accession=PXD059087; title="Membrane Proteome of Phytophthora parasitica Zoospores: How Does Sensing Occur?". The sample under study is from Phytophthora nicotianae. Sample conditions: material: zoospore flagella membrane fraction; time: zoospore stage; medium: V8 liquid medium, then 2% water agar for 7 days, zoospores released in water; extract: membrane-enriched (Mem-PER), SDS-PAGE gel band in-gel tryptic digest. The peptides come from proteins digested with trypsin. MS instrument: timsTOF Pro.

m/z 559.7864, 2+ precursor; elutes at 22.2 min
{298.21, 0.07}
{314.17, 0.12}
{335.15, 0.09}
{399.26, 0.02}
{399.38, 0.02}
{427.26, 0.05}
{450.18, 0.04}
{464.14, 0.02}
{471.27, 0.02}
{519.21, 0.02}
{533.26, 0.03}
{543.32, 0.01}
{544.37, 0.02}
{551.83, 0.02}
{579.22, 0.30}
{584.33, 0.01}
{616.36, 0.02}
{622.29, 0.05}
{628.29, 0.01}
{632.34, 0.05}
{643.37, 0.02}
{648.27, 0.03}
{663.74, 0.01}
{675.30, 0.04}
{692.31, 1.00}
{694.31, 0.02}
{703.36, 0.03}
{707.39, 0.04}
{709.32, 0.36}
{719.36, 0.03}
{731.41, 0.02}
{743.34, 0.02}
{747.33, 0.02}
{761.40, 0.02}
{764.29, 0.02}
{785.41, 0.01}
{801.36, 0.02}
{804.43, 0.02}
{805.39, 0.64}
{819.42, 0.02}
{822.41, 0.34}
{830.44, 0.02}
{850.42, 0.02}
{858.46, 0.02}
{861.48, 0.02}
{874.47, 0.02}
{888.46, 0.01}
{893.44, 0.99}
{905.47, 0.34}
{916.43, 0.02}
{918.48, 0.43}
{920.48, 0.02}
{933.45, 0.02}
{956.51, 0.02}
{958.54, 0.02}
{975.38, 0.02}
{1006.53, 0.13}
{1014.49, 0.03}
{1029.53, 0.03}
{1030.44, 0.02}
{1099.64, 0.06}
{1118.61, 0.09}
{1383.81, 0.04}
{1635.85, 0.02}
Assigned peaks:
314.17	b(3)
335.15	y(2)
427.26	b(4)
450.18	y(3)
579.22	y(4)
692.31	y(5)
805.39	y(6)
918.48	y(7)
Possible identities:
- AELLLEDC(+57.02)R (fairly high)
Monoisotopic mass: 1117.5438 Da | Error: +12.9 ppm | Matched intensity: 44% | Backbone bonds with an ion: 6 of 8 | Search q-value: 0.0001 | Measured neutral mass: 1117.558 Da